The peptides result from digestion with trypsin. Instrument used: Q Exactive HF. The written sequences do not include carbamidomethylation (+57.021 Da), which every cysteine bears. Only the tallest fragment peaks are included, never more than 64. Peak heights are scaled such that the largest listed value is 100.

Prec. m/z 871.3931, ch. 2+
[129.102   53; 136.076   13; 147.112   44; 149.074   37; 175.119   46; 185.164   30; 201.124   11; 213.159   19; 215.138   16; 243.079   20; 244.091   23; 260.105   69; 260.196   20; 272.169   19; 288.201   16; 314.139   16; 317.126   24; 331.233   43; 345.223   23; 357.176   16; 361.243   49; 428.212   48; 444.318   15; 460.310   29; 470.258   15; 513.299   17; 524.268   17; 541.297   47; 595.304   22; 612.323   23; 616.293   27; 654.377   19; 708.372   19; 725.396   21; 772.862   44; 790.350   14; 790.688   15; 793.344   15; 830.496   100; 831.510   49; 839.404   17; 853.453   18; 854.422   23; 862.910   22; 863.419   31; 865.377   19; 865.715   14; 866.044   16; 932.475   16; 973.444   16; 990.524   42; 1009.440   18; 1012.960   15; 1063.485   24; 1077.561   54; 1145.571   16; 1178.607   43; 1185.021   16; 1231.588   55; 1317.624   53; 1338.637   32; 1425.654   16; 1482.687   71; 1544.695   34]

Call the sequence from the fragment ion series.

The precursor's neutral mass is 1740.772 Da, given m/z 871.3931 and charge 2+.

Series: y; read from: C-terminus; start: water plus a proton (19.018):
y1 147.112: +128.094 = K
y2 260.196: +113.084 = L/I
y3 361.243: +101.047 = T
y4 460.310: +99.067 = V
y? 830.496: +370.186 = a gap, left open
y? 990.524: +160.028 = C(+57.02)
y? 1077.561: +87.037 = S
y? 1178.607: +101.046 = T
y? 1338.637: +160.030 = C(+57.02)
y? 1425.654: +87.017 = S
y? 1482.687: +57.033 = G
Step from the last y ion to MH+: 259.09 = tentatively C(+57.02) + V, or M + Q, order unknown

b series, N-terminal residue first, counted from a proton (1.007):
b2 260.105: +259.098 = tentatively C(+57.02) + V, or M + Q, order unknown
b3 317.126: +57.021 = G

Combined: [gap 259.098]GSCTSC[gap 370.186]VTLK. These steps give only the mass of each gap. Mass does not tell L from I, so L stands for either.

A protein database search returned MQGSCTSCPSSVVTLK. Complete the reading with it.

The gap of 259.098 is MQ, calculated 259.099.
The gap of 370.186 is PSSV, calculated 370.185.
Total: 1740.784 Da calculated, 1740.772 Da from the precursor.

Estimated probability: 90%
Annotation: 129.102 y1-H2O; 147.112 y1; 243.079 b2-NH3; 260.105 b2; 260.196 y2; 317.126 b3; 361.243 y3; 460.310 y4; 470.258 int. PSSVV; 830.496 y8; 990.524 y9; 1077.561 y10; 1178.607 y11; 1338.637 y12; 1425.654 y13; 1482.687 y14
Looks chimeric with: VIAQNAAGQSEPSEPSDLVCCKPR, 3+, precursor 871.75. Ions: 175.119 y1; 213.159 b2; 272.169 y2; 725.396 b8; 853.453 b9; 932.475 y7; 1231.588 y10